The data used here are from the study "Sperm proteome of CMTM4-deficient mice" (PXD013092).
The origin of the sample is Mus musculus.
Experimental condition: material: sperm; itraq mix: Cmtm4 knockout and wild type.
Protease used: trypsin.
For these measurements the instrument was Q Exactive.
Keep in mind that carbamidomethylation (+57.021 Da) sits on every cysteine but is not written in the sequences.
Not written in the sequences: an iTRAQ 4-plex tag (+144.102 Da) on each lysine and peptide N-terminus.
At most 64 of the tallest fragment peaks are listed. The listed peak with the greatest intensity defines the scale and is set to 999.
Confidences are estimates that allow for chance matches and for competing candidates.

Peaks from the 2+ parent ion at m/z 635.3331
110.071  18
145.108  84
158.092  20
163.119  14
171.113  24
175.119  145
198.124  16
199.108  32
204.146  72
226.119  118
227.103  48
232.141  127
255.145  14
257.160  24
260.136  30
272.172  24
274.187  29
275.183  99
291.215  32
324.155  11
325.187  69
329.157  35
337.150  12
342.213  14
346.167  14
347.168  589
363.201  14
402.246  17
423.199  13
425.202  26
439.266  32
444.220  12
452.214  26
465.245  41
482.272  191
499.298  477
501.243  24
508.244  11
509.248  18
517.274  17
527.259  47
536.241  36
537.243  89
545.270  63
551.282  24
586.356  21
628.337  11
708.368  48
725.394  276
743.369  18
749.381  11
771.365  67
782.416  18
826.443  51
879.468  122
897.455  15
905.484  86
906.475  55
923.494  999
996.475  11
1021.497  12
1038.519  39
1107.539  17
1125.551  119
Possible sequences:
* SDPTPEPQVR, 0.99
Modified residues: only the fixed ones; Theoretical neutral mass: 1268.6483 Da; Precursor mass error: +2.7 ppm; Backbone bonds with an ion: 9 of 9; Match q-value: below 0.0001; Residues whose order the peaks leave open: none
Peaks accounted for: 175.119 [y1], 274.187 [y2], 402.246 [y3], 499.298 [y4], 628.337 [y5], 725.394 [y6], 363.201 [y6²⁺], 826.443 [y7], 923.494 [y8], 1038.519 [y9], 232.141 [b1], 347.168 [b2], 444.220 [b3], 545.270 [b4], 771.365 [b6], 996.475 [b8], 158.092 [y1-NH3], 257.160 [y2-NH3], 482.272 [y4-NH3], 708.368 [y6-NH3], 905.484 [y8-H2O], 906.475 [y8-NH3], 1021.497 [y9-NH3], 329.157 [b2-H2O], 527.259 [b4-H2O], 204.146 [a1], 517.274 [a4], 743.369 [a6], 171.113 [int. PT-CO], 198.124 [int. PQ-CO], 199.108 [int. PT], 226.119 [int. PQ], 227.103 [int. PE], 324.155 [int. PEP], 325.187 [int. PQV], 425.202 [int. PTPE], 452.214 [int. PEPQ], 551.282 [int. PEPQV], 145.108 [intact tag]